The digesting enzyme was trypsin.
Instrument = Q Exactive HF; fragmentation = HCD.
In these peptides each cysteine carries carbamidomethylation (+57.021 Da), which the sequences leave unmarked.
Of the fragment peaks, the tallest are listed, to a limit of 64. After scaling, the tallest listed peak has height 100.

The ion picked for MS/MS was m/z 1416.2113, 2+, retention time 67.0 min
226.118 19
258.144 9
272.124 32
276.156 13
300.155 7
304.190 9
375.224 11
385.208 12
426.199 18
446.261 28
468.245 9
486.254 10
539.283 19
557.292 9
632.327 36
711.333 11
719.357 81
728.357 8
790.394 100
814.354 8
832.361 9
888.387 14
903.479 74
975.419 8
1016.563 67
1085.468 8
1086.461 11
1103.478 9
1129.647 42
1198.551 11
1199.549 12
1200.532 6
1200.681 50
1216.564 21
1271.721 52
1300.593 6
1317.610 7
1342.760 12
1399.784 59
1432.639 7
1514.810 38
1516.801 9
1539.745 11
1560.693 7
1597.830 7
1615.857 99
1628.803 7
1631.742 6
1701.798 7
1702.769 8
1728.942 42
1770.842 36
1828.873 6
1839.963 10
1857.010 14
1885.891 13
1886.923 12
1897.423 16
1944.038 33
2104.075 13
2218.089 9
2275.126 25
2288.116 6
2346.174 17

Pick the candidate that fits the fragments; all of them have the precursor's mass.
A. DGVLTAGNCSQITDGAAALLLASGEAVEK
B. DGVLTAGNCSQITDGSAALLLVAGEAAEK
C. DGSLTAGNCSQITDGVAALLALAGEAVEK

The answer is DGVLTAGNCSQITDGAAALLLASGEAVEK, option A. Looking at matched b and y ions, we get 36 for A, 23 for B and 4 for C.

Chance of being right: 0.99
Peak annotations:
258.144	y2-18
272.124	b3
276.156	y2
300.155	EAV internal
375.224	y3
385.208	b4
446.261	y4
468.245	b5-18
486.254	b5
539.283	b6-18
557.292	b6
632.327	y6
711.333	b8-17
719.357	y7
728.357	b8
790.394	y8
888.387	b9
903.479	y9
975.419	b10
1016.563	y10
1085.468	b11-18
1086.461	b11-17
1103.478	b11
1129.647	y11
1198.551	b12-18
1199.549	b12-18 M+1
1200.681	y12
1216.564	b12
1271.721	y13
1300.593	b13-17
1317.610	b13
1342.760	y14
1399.784	y15
1432.639	b14
1514.810	y16
1560.693	b16
1597.830	y17-18
1615.857	y17
1631.742	b17
1702.769	b18
1728.942	y18
1839.963	y19-17
1857.010	y19
1944.038	y20
2104.075	y21
2218.089	y22
2275.126	y23
2346.174	y24